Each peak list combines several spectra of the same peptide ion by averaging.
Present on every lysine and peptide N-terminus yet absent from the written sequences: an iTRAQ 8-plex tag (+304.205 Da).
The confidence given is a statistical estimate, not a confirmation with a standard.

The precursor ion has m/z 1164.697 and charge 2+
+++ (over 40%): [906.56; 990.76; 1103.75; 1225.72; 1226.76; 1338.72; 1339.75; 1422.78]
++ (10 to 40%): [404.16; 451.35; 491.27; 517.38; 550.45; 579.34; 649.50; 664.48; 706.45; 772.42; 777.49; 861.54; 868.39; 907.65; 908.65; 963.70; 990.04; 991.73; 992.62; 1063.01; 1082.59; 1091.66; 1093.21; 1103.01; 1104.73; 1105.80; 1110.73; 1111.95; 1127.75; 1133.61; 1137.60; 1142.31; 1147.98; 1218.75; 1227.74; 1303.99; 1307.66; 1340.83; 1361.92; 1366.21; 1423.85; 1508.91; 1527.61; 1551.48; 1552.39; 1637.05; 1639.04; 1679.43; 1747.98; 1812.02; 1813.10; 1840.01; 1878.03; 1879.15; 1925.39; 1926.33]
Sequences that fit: {"VIFLEGFDIPLMVVK": 0.99}
PTMs: only the fixed ones | Intensity explained: 64% | Stretches of unproven order: P10-M12
Peak annotations: {"1338.72": "b9", "1225.72": "b8", "990.76": "y6", "1339.75": "b9 iso1", "906.56": "b5", "1103.75": "y7", "1422.78": "y10", "1226.76": "b8 iso1", "777.49": "b4", "991.73": "y6 iso1", "907.65": "b5 iso1", "1104.73": "y7 iso1", "1423.85": "y10 iso1", "404.16": "b1", "1110.73": "b7", "550.45": "y2", "664.48": "b3", "963.70": "b6", "1879.15": "b14 iso1", "1878.03": "b14", "1218.75": "y8", "517.38": "b2", "451.35": "y1", "649.50": "y3", "1812.02": "y13"}

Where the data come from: The specimen is from Arabidopsis thaliana. Peptide fragmentation: CID. Low-resolution MS/MS; allow 0.5 m/z on fragment masses.